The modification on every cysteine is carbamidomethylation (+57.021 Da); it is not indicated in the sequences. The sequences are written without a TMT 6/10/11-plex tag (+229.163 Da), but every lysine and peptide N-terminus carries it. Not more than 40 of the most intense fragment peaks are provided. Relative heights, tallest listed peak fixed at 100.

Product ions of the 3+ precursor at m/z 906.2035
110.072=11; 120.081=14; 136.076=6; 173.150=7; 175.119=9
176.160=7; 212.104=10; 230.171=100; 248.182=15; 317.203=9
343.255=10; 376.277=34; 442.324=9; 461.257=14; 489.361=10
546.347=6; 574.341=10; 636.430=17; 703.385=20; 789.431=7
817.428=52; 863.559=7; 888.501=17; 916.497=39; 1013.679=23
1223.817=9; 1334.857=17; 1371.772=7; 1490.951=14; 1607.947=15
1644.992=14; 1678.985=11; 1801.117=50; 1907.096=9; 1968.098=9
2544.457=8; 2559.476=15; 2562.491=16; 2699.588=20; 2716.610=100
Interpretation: SGSLENVPNVGVNKNIFLK [99%]
Modified residues: only the fixed ones; Chemical formula: C114[13C]12H209N28[15N]3O34; Calculated mass: 2715.5892 Da; Precursor mass error: -0.2 ppm; Matched intensity: 72%; Backbone bonds with an ion: 13 of 18; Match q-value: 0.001; Taxon: Homo sapiens; Residues the ladder does not order: G2-S3, P8-V10, G11-V12, N13-K14
Matched peaks:
376.277,y1
489.361,y2
636.430,y3
863.559,y5
1334.857,y7
1490.951,y9
1801.117,y12
317.203,b1
461.257,b3
574.341,b4
703.385,b5
817.428,b6
916.497,b7
1968.098,b15
546.347,a4
789.431,a6
888.501,a7
2716.610,prec
212.104,internal-PN
120.081,F immonium
230.171,cleaved tag

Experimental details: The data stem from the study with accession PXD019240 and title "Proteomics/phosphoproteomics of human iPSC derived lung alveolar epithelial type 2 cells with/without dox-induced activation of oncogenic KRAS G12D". Species sampled: Homo sapiens. Recorded for this sample: strain: iPSC line with NKX2-1 GFP and SFTPC tdTomato reporters; material: iPSC-derived alveolar epithelial type 2 cells; genotype: doxycycline-inducible KRAS G12D in AAVS1; extract: whole proteome; tmt mix: doxycycline vs vehicle. Cleavage enzyme: trypsin. Instrument | Q Exactive HF-X. Charge deconvolution was applied to those fragments whose charge was readable.